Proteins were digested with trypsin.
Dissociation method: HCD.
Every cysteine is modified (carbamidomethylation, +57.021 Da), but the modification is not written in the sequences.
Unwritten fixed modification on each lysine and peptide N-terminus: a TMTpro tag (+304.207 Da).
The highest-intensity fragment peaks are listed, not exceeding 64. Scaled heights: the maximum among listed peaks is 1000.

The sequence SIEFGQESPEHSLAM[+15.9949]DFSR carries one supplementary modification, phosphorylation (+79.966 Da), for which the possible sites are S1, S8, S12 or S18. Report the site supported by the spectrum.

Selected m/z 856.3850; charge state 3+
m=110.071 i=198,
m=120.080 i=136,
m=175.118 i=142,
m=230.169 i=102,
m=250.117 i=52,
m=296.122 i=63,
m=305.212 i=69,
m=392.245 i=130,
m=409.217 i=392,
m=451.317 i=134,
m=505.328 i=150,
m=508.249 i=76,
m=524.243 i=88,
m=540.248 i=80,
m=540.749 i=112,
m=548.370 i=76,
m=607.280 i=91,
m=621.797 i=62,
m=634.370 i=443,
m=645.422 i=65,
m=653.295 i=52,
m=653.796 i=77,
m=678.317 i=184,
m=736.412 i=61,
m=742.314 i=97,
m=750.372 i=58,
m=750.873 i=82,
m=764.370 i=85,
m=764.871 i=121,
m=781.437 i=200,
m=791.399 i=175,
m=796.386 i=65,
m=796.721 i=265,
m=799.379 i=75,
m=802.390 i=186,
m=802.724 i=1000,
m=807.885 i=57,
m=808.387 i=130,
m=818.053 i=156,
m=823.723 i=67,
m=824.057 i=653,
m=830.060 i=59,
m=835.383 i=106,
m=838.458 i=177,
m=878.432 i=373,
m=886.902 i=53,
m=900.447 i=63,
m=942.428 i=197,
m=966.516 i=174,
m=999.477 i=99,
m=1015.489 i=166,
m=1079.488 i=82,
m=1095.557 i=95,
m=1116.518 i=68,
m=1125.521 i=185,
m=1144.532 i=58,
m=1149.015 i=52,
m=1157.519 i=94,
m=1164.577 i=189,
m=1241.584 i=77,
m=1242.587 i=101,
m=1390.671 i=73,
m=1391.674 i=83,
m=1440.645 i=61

Result: site S8, SIEFGQES[+79.9663]PEHSLAM[+15.9949]DFSR. Modification at S8 explains y(9)++ at 540.248, y(8) at 942.428 and y(9) at 1079.488; modification at S12 does not. It is S8, and not S1, that fits b(3) at 634.370, b(4) at 781.437 and b(5) at 838.458. On the basis of y(3) at 409.217, y(6) at 742.314 and y(8) at 942.428, the site that fits is S8, not S18.

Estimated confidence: very strong, 99%
Fragment annotation: Imm-H at 110.07, Imm-F at 120.08, y(1) at 175.12, intact tag at 305.21, b(1) at 392.25, y(3) at 409.22, b(2) at 505.33, y(9)-CH4SO++ at 508.25, y(4) at 524.24, y(9)++ at 540.25, y(5)-CH4SO at 607.28, b(3) at 634.37, y(11)++ at 653.30, y(11)++ 13C at 653.80, y(6)-CH4SO at 678.32, y(6) at 742.31, b(11)-H3PO4++ at 764.37, b(11)-H3PO4++ 13C at 764.87, b(4) at 781.44, y(7)-CH4SO at 791.40, b(12)-H3PO4++ at 807.89, prec-H3PO4+++ at 823.72, b(5) at 838.46, y(8)-CH4SO at 878.43, y(8) at 942.43, b(6) at 966.52, y(9)-CH4SO at 1015.49, y(9) at 1079.49, b(7) at 1095.56, y(10)-CH4SO at 1144.53, b(8)-H3PO4 at 1164.58, y(11)-CH4SO at 1241.58, y(11)-CH4SO 13C at 1242.59, b(10)-H3PO4 at 1390.67, b(10)-H3PO4 13C at 1391.67